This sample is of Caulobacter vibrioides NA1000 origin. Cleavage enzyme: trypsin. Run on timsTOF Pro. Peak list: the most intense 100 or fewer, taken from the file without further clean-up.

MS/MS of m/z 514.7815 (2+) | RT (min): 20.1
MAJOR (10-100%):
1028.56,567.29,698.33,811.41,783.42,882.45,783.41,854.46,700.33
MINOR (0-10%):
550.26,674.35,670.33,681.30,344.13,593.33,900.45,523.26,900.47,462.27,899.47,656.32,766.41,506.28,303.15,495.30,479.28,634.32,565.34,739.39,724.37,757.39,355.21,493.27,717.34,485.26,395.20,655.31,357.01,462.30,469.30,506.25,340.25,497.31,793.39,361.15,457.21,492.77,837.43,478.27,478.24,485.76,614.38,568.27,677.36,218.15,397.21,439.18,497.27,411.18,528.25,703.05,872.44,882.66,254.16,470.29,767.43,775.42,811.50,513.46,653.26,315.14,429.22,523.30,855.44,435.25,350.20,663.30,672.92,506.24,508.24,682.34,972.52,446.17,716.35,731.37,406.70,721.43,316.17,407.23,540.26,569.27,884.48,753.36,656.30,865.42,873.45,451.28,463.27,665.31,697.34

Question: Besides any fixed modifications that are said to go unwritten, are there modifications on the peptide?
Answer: Nope.

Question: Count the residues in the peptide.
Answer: Number of residues: 9.

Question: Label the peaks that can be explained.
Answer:
218.15: y(2)+ +AK
462.27: y(4)+ +ML
674.35: y(6)+ +PD
872.44: y(8)+ +PT
254.16: b(2)+ +RP
355.21: b(3)+ +T
567.29: b(5)+ +PD
698.33: b(6)+ +M
811.41: b(7)+ +L
882.45: b(8)+ +A
757.39: y(7)-H2O+
854.46: y(8)-H2O+
855.44: y(8)-NH3+
550.26: b(5)-NH3+
681.30: b(6)-NH3+
793.39: b(7)-H2O+
397.21: b(7)-H2O++
865.42: b(8)-NH3+
670.33: a(6)+
783.42: a(7)+
1028.56: precursor+
316.17: internal MLA
344.13: internal PDM
457.21: internal PDML
528.25: internal PDMLA
655.31: internal PTPDML
463.27: y(4)+ 13C
873.45: y(8)+ 13C

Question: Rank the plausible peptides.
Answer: RPTPDMLAK (99%)

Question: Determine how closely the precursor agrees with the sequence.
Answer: Error in ppm: 0.0 (calculated m/z 514.7815).

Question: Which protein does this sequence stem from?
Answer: Short-chain acyl-CoA hydrolase (CCNA_03342, A0A0H3CC32), residues 129 to 137.

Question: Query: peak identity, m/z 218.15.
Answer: Assignment for m/z 218.15: y(2)+, i.e. the last 2 residues (AK), charge 1+.

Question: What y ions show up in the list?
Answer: y2, y4, y6 and y8.